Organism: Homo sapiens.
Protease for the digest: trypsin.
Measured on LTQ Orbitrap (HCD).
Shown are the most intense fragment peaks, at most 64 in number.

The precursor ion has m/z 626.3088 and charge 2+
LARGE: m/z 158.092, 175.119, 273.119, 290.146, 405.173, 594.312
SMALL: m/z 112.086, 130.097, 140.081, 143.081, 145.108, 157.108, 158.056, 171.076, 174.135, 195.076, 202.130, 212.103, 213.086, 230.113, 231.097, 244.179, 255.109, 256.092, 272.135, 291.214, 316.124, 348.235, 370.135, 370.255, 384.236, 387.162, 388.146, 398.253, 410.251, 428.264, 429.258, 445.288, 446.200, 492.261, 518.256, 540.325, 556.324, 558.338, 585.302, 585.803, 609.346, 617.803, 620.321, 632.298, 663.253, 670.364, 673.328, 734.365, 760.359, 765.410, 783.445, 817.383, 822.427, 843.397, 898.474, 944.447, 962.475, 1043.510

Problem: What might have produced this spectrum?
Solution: (itraq4)-VTM(ox)QNLN(deam)DR, near certain

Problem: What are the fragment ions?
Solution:
112.086 Imm-R-NH3
145.108 whole tag
157.108 y1-H2O
158.092 y1-NH3
175.119 y1
244.179 b1
272.135 y2-H2O
273.119 y2-NH3
290.146 y2
387.162 y3-H2O
388.146 y3-NH3
405.173 y3
428.264 b3-CH4SO
492.261 b3
518.256 y4
556.324 b4-CH4SO
594.312 parent-CH4SO++
617.803 parent-NH3++
620.321 b4
632.298 y5
670.364 b5-CH4SO
734.365 b5
760.359 y6
783.445 b6-CH4SO
843.397 y7-CH4SO
898.474 b7-CH4SO
944.447 y8-CH4SO
962.475 b7

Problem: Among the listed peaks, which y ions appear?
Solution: y1, y2, y3, y4, y5 and y6.

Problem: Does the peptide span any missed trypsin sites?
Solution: Zero missed sites.